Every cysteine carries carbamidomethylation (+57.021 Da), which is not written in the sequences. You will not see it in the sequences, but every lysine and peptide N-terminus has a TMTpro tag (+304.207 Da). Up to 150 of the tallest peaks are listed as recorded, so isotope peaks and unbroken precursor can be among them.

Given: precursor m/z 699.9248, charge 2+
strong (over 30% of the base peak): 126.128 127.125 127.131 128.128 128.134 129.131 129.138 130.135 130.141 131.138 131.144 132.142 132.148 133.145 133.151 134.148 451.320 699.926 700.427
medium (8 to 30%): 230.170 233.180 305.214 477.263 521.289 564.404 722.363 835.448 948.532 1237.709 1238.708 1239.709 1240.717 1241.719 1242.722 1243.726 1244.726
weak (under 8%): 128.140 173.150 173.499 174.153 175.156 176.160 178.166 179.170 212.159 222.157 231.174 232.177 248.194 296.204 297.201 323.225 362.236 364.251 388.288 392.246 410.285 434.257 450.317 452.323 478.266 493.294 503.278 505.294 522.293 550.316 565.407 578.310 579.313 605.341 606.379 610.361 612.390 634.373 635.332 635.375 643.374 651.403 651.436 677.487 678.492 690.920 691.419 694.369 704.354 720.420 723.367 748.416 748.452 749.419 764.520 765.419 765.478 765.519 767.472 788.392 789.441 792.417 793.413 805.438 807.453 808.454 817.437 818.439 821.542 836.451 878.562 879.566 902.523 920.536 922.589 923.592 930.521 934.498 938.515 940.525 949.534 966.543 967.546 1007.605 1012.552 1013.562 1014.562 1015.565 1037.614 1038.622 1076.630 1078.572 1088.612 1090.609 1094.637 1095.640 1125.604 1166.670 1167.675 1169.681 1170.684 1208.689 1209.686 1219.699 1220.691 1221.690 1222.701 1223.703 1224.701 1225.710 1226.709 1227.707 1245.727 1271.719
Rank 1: GDTGSLIK, probability 99%
Modified residues: only the fixed ones; Monoisotopic mass: 1397.8375 Da; Intensity explained: 82%; Backbone bonds with an ion: 7 of 7; Protein match: Methionine-R-sulfoxide reductase B2, mitochondrial (Msrb2, Q4FZX5); Protein positions: 29-36; Organism: Rattus norvegicus; Order taken from the database: none
Fragment assignments: tag reporter 126.128, tag reporter 127.125, tag reporter 127.131, tag reporter 128.128, tag reporter 128.134, tag reporter 128.140, tag reporter 129.131, tag reporter 129.138, tag reporter 130.135, tag reporter 130.141, tag reporter 131.138, tag reporter 131.144, tag reporter 132.142, tag reporter 132.148, tag reporter 133.145, tag reporter 133.151, tag reporter 134.148, intact tag 305.214, b1 362.236, y1 451.320, y1 13C 452.323, b2 477.263, b2 13C 478.266, a3 550.316, y2 564.404, y2 13C 565.407, b3 578.310, b3 13C 579.313, b4 635.332, y3 677.487, y3 13C 678.492, p-H2O^2+ 690.920, p-H2O^2+ 13C 691.419, a5 694.369, p^2+ 699.926, p^2+ 13C 700.427, b5-H2O 704.354, b5 722.363, b5 13C 723.367, y4 764.520, y4 13C 765.519, a6 807.453, a6 13C 808.454, b6-H2O 817.437, b6-H2O 13C 818.439, y5 821.542, b6 835.448, b6 13C 836.451, a7 920.536, y6 922.589, y6 13C 923.592, b7-H2O 930.521, b7 948.532, b7 13C 949.534, y7 1037.614, y7 13C 1038.622

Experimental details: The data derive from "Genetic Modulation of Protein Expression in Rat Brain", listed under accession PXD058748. Sample: Rattus norvegicus. Sample details: material: whole brain. Proteolytic enzyme: trypsin. Data were collected with HCD fragmentation on Orbitrap Fusion.